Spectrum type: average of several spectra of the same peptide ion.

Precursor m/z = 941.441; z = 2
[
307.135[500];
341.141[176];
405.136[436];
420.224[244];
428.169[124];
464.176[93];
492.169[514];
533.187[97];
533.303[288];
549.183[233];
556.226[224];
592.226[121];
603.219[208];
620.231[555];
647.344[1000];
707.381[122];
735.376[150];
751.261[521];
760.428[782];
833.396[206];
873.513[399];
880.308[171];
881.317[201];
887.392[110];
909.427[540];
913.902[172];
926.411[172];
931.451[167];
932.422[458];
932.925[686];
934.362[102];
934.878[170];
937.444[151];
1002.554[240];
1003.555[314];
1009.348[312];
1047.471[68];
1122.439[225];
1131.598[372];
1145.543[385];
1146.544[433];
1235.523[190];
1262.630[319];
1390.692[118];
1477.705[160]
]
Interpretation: M(ox)AGESGAMEEIINLLC(cam)K
P(correct): 0.99
Modifications: oxidation on M1 and carbamidomethylation on C16
Chemical formula: C77H132N20O28S3
Share of listed intensity explained: 76%
Bonds covered: 12 of 16
Peak annotations:
[
307.135[500] "y2";
341.141[176] "b4-CH4SO";
405.136[436] "b4";
420.224[244] "y3";
428.169[124] "b5-CH4SO";
464.176[93] "a5";
492.169[514] "b5";
533.187[97] "?";
533.303[288] "y4";
549.183[233] "b6";
556.226[224] "b7-CH4SO";
592.226[121] "a7";
603.219[208] "?";
620.231[555] "b7";
647.344[1000] "y5";
707.381[122] "?";
735.376[150] "?";
751.261[521] "b8";
760.428[782] "y6";
833.396[206] "?";
873.513[399] "y7";
880.308[171] "b9";
881.317[201] "?";
887.392[110] "?";
909.427[540] "precursor-CH4SO 2+";
913.902[172] "?";
926.411[172] "?";
931.451[167] "?";
932.422[458] "precursor-H2O 2+";
932.925[686] "precursor-NH3 2+";
934.362[102] "?";
934.878[170] "?";
937.444[151] "?";
1002.554[240] "y8";
1003.555[314] "?";
1009.348[312] "b10";
1047.471[68] "?";
1122.439[225] "b11";
1131.598[372] "y9";
1145.543[385] "?";
1146.544[433] "?";
1235.523[190] "b12";
1262.630[319] "y10";
1390.692[118] "y12";
1477.705[160] "y13"
]

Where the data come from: The sample was obtained from Zea mays. Fragmentation method: CID.